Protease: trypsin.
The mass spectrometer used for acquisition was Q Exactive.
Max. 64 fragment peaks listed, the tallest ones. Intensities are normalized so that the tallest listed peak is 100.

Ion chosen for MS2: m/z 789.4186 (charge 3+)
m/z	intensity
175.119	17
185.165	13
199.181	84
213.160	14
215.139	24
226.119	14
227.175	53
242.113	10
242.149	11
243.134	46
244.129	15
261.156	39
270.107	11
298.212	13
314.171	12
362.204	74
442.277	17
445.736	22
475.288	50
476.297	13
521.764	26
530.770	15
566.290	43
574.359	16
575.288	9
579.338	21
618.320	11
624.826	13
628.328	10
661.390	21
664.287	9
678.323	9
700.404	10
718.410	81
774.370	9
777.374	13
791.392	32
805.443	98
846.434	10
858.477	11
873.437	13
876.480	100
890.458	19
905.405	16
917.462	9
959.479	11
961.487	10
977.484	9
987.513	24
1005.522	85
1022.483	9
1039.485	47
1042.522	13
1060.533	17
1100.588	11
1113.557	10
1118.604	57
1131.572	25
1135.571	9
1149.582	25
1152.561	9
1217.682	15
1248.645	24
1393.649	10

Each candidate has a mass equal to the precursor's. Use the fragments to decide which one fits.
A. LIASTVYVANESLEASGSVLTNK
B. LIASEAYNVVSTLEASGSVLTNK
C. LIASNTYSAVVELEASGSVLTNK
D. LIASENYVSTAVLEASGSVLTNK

Answer: D, LIASENYVSTAVLEASGSVLTNK. A count of matched b and y ions gives 13 for A, 14 for B, 13 for C and 19 for D.

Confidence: 99%
Matched peaks: y2 261.156, y3 362.204, y4 475.288, y5 574.359, y6 661.390, y7 718.410, y8 805.443, y9 876.480, y10 1005.522, y11 1118.604, y12 1217.682, b2 227.175, b3 298.212, b6 628.328, b7 791.392, b8 890.458, b9 977.484, b11 1149.582, b12 1248.645, y2-NH3 244.129, y7-H2O 700.404, y9-H2O 858.477, y10-H2O 987.513, y11-H2O 1100.588, b7-NH3 774.370, b8-NH3 873.437, b9-H2O 959.479, b10-H2O 1060.533, b11-H2O 1131.572, a2 199.181, internal VL-CO 185.165, internal VL 213.160, internal LT 215.139, internal LE 243.134, internal LEA 314.171